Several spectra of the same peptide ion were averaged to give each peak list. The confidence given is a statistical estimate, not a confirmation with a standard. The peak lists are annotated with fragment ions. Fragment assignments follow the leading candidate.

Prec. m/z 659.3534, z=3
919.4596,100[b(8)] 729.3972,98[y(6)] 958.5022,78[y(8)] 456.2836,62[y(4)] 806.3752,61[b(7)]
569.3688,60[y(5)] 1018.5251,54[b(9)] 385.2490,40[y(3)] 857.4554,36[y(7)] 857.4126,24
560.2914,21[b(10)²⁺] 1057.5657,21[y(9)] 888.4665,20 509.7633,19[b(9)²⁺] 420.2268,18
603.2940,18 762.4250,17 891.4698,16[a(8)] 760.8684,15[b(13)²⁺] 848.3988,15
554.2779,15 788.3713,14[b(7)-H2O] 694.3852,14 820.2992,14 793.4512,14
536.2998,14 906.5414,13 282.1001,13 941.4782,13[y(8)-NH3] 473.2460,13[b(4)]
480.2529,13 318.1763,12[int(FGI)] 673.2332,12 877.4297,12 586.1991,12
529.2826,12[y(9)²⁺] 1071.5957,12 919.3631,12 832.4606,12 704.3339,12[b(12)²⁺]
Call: KC(cam)LAEFGIVTQC(cam)LAPLR
Reliability: high
Other contenders: none
PTMs: carbamidomethylation on C2 and carbamidomethylation on C12; Molecular formula: C87H146N24O24S2; Calculated monoisotopic mass: 1975.0383 Da; Share of listed intensity explained: 72%; Order not fixed by the main ion series: K1-A4, E5-G7, P15-R17

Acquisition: Origin (species): Zea mays. Ion dissociation was performed by CID.